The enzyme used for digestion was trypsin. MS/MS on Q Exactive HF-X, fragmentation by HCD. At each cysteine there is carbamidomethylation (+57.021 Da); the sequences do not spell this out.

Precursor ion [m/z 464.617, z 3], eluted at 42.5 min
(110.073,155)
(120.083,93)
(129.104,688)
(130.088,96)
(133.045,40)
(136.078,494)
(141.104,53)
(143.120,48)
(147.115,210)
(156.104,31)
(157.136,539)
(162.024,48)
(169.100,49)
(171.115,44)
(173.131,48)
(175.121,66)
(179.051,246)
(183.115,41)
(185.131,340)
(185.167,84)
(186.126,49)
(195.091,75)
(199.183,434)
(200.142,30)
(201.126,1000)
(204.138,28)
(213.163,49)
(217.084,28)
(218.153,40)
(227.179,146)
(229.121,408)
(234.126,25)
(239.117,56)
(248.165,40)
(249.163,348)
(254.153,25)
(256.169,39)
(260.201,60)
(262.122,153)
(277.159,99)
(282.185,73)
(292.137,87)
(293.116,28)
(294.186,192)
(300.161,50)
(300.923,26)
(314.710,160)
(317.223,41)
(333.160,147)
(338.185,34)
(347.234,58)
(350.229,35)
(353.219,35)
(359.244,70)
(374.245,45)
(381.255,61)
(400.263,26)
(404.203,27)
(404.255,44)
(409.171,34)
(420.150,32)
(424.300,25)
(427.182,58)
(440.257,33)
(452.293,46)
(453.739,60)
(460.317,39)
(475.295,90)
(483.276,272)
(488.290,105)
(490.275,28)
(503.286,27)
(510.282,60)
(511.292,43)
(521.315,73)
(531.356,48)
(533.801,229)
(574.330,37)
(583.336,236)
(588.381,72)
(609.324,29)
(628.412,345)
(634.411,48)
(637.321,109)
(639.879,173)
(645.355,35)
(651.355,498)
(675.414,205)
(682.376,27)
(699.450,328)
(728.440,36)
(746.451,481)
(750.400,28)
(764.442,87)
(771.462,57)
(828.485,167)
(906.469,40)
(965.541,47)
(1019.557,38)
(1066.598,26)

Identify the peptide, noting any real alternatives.
ILVTHGHLFNIK, 99%

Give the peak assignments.
129.104 is y1-H2O+ | 199.183 is a2+ | 483.276 is y8++ | 583.336 is y10++ | 533.801 is y9++ | 147.115 is y1+ | 639.879 is y11++ | 828.485 is y7+ | 110.073 is imm H | 227.179 is b2+ | 130.088 is y1-NH3+ | 120.083 is imm F | 521.315 is y4+ | 260.201 is y2+ | 771.462 is y6+ | 965.541 is y8+ | 374.245 is y3+ | 574.330 is y10-H2O++ | 338.185 is internal VTH | 1066.598 is y9+